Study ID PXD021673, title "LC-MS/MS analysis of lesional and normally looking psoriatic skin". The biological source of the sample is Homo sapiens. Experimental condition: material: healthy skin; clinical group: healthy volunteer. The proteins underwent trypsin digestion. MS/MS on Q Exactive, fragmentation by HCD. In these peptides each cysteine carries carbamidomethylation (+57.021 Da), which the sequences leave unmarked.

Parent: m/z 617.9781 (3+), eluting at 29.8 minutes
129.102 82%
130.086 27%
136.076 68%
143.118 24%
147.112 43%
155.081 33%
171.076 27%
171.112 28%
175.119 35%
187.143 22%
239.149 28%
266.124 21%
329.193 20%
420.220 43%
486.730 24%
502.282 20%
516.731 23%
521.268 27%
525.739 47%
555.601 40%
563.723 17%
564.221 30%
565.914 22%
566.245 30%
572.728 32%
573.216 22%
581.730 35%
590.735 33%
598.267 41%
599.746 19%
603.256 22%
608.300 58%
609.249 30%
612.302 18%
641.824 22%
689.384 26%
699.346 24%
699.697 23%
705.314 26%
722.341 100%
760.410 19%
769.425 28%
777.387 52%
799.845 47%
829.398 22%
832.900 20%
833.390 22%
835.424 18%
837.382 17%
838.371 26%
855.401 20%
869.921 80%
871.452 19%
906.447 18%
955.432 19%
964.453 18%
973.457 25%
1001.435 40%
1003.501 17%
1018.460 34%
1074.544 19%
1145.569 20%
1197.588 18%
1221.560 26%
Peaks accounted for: 147.11 (y1 +K), 689.38 (y6), 760.41 (y7 +A), 1003.50 (y9 +DQ), 1074.54 (y10 +A), 1145.57 (y11 +A), 641.82 (y12++ +H), 699.35 (y13++ +N(+0.98)), 777.39 (y15++ +GV), 869.92 (y17++ +GQ), 171.11 (b2 +LG), 964.45 (b10), 129.10 (y1-H2O), 130.09 (y1-NH3), 871.45 (y8-NH3), 832.90 (y16-NH3++), 143.12 (a2), 612.30 (p-NH3+++)
Rank 1: LGQGVN(+0.98)HAADQAGKEVEK [0.95]
PTMs: deamidation on N6; Formula: C77H126N24O29; Theoretical neutral mass: 1850.9123 Da; Precursor error: +0.1 ppm; Explained intensity: 28%; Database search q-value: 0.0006; From protein: Suprabasin (SBSN, Q6UWP8); Neutral mass: 1850.912 Da; Order not shown by the fragments: G4-V5, G13-E17